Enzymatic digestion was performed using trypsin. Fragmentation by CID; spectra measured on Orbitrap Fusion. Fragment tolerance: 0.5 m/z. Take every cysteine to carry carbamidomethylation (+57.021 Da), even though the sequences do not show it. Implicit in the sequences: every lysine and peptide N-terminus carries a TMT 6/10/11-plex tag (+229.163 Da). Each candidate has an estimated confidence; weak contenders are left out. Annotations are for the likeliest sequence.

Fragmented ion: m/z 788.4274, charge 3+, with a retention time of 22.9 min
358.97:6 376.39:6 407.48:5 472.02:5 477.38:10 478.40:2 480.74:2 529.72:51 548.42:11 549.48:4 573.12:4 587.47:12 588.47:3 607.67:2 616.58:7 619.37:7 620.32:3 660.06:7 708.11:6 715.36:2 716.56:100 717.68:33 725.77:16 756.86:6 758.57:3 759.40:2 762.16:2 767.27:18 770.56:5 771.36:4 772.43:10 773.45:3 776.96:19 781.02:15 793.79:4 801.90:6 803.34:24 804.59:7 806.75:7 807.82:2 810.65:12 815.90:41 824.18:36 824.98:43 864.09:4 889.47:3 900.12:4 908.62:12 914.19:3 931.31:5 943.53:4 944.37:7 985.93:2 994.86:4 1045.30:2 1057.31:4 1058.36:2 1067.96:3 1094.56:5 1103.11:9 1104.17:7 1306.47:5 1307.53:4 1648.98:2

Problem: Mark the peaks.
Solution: 376.39 [y1], 477.38 [y2], 548.42 [y3], 619.37 [y4], 716.56 [y5], 803.34 [y6], 587.47 [b1], 407.48 [b3 2+], 472.02 [b4 2+], 529.72 [b5 2+], 660.06 [b8 2+], 781.02 [b10 2+], 824.18 [b11 2+], 908.62 [b13 2+], 864.09 [b12-H2O 2+], 767.27 [y13-H2O 2+ or y13-NH3 2+], 815.90 [b11-NH3 2+ or b11-H2O 2+], 478.40 [y2 13C], 549.48 [y3 13C], 588.47 [b1 13C], 620.32 [y4 13C], 717.68 [y5 13C]

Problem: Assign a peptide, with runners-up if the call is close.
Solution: KPEEDSSSNQSPAATK 99%

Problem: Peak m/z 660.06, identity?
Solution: Ion b8 2+ is the peak at m/z 660.06: the first 8 residues (KPEEDSSS), charge 2+.

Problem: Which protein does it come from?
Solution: Reticulon-1 (RTN1, Q16799), residues 553 to 568.

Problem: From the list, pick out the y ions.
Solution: y1, y2, y3, y4, y5 and y6.